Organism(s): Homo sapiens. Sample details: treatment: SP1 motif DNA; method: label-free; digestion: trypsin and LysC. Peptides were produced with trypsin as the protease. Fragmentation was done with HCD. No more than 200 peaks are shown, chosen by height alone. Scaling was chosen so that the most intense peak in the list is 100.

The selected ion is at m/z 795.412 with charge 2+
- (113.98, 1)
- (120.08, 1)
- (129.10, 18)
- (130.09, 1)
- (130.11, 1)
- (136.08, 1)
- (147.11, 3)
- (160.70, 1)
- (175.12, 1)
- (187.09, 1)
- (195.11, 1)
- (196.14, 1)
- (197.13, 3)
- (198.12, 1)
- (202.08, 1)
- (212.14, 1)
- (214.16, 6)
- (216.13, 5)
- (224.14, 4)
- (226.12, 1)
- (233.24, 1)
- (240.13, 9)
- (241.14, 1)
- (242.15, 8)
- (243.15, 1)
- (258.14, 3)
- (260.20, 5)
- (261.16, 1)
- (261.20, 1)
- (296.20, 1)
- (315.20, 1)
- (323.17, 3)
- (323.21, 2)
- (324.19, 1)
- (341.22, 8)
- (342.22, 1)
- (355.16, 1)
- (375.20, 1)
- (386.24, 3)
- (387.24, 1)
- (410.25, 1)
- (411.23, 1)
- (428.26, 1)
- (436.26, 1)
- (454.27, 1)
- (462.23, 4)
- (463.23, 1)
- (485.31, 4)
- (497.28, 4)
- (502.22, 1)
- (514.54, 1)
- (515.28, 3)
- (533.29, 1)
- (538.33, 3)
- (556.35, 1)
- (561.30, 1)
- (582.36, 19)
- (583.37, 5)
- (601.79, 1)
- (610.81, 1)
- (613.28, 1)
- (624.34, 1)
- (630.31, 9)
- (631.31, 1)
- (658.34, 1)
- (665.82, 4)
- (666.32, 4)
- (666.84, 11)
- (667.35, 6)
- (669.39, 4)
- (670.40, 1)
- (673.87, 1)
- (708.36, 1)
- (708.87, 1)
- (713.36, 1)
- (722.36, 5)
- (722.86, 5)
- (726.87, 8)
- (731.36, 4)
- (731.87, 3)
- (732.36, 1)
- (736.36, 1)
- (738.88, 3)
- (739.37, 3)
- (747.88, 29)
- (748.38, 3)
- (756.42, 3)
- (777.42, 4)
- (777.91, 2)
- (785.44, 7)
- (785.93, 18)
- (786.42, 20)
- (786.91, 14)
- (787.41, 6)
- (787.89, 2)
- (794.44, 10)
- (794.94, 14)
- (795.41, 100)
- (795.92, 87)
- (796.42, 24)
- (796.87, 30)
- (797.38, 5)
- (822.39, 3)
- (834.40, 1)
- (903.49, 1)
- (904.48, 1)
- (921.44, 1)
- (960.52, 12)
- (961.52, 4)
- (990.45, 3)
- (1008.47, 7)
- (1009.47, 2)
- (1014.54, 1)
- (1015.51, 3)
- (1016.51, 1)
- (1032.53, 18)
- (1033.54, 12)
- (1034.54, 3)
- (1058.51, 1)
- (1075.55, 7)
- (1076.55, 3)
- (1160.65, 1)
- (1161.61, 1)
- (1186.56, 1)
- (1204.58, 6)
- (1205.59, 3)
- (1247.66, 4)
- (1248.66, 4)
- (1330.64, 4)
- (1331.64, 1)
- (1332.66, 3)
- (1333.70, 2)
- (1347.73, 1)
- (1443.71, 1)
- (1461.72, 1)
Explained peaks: {"120.08": "immonium F", "129.10": "y1-H2O", "130.09": "y1-NH3", "130.11": "y1-H2O iso1", "147.11": "y1", "195.11": "internal PP", "198.12": "internal PQ-CO", "226.12": "internal PQ", "240.13": "b2-H2O", "241.14": "b2-H2O iso1", "258.14": "b2", "260.20": "y2", "261.20": "y2 iso1", "323.17": "internal PPQ", "386.24": "b3", "387.24": "b3 iso1", "436.26": "internal PPQI", "485.31": "y4", "497.28": "b4-H2O", "502.22": "internal EKEN(deam)", "515.28": "b4", "582.36": "y5", "583.37": "y5 iso1", "601.79": "b11++", "613.28": "b5-NH3", "630.31": "b5", "631.31": "b5 iso1", "665.82": "b12++", "666.32": "b12++ iso1", "666.84": "y12++", "667.35": "y12++ iso1", "669.39": "y6", "670.40": "y6 iso1", "713.36": "b13-H2O++", "722.36": "b13++", "722.86": "b13++ iso1", "731.36": "y13++", "731.87": "y13++ iso1", "732.36": "y13++ iso2", "756.42": "y7", "795.41": "prec++", "795.92": "prec++ iso1", "796.42": "prec++ iso2", "834.40": "b7", "903.49": "y8", "921.44": "b8", "960.52": "y9", "961.52": "y9 iso1", "990.45": "b9-H2O", "1008.47": "b9", "1009.47": "b9 iso1", "1058.51": "y10-NH3", "1075.55": "y10", "1076.55": "y10 iso1", "1186.56": "y11-H2O", "1204.58": "y11", "1330.64": "b12", "1331.64": "b12 iso1", "1332.66": "y12", "1443.71": "b13", "1461.72": "y13"}
Leading candidate: KEKEN(deam)GFSSPPQIK
Confidence: 0.99
Mods: deamidation on N5 | Intensity explained: 58% | Bonds covered: 13 of 13 | Taxon: Homo sapiens | Precursor neutral mass: 1588.809 Da
Probable second peptide in the scan: QLVSKPLSSSVSNNK, 2+, precursor 794.44. Ions: b2 242.15, y2 261.16, b3 341.22, y3 375.20, y4 462.23, y5 561.30, y8 822.39, y10 1032.53, y12 1247.66